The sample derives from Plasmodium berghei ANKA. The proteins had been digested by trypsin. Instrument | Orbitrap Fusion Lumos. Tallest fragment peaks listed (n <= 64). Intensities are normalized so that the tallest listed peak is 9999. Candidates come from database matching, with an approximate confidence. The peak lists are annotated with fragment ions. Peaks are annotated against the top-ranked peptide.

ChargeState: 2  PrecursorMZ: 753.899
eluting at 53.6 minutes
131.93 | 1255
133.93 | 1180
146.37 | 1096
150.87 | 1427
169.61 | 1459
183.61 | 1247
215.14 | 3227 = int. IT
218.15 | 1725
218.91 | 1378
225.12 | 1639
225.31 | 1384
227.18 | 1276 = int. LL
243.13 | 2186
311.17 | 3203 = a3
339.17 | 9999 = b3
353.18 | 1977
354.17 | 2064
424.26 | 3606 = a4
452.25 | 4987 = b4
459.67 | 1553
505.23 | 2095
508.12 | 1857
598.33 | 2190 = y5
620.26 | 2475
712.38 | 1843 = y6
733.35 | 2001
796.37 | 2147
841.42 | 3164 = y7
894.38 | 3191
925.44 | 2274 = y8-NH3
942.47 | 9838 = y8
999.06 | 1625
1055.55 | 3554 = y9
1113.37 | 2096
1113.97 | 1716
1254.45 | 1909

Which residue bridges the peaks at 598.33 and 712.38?
The match is asparagine (N): gap 114.05, residue mass 114.04.

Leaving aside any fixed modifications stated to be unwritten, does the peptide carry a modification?
Yes. What should be reported: cyclisation to pyroglutamate on the N-terminus.

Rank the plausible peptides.
(pyro)-QNLLITENSNHIK [0.98]